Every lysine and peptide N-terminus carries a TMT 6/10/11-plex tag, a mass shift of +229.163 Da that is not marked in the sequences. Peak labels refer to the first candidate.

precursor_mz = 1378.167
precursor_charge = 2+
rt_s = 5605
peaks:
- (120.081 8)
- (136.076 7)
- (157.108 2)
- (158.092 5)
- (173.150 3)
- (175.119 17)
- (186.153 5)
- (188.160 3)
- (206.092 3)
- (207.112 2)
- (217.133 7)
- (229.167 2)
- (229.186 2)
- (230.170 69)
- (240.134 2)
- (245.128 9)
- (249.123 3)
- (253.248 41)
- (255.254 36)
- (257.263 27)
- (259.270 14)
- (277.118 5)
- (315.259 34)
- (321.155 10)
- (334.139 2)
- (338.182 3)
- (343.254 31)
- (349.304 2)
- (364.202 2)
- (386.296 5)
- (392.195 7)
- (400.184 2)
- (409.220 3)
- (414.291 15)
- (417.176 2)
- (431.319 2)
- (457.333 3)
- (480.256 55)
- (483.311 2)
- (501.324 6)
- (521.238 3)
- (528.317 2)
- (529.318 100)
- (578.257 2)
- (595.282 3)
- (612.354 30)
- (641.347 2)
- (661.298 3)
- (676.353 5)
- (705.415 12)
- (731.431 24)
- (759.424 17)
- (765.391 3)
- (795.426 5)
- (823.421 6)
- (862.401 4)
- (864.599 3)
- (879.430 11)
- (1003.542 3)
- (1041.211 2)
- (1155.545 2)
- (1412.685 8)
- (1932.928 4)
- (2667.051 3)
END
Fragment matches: 175.12 -> y1 +R, 338.18 -> y2 +Y, 409.22 -> y3 +A, 480.26 -> y4 +A, 595.28 -> y5 +D, 765.39 -> y7 +GI, 879.43 -> y8 +N, 1155.55 -> y10 +FE, 1412.69 -> y13 +GTV, 1932.93 -> y17, 343.25 -> b1 +I, 414.29 -> b2 +A, 529.32 -> b3 +D, 676.35 -> b4 +M[+15.9949], 823.42 -> b5 +F, 157.11 -> y1-H2O, 158.09 -> y1-NH3, 321.16 -> y2-NH3, 392.20 -> y3-NH3, 578.26 -> y5-NH3, 862.40 -> y8-NH3, 612.35 -> b4-CH4SO, 759.42 -> b5-CH4SO, 1003.54 -> b7-CH4SO, 315.26 -> a1, 386.30 -> a2, 501.32 -> a3, 795.43 -> a5, 217.13 -> FP-CO internal, 245.13 -> FP internal, 249.12 -> FE-CO internal, 277.12 -> FE internal, 334.14 -> FEG internal, 400.18 -> NGID internal, 521.24 -> PFFE internal, 120.08 -> imm(F), 136.08 -> imm(Y), 230.17 -> tag ion
Best match: IADM[+15.9949]FPFFEGTVFENGIDAAYR
Assignment confidence: high, 99%
Chemical formula: C125[13C]4H184N27[15N]O37S
Share of listed intensity explained: 71%
Residues the ladder does not order: P6-E9, G10-V12, F13-E14, G16-I17

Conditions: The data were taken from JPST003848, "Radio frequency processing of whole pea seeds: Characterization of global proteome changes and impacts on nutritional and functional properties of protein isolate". The sample under study is from Lathyrus oleraceus subsp. oleraceus. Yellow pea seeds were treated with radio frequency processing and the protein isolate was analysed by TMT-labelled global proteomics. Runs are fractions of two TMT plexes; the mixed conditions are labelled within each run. Sample details: material: seed protein isolate. The digest was prepared with trypsin. The data come from Q Exactive.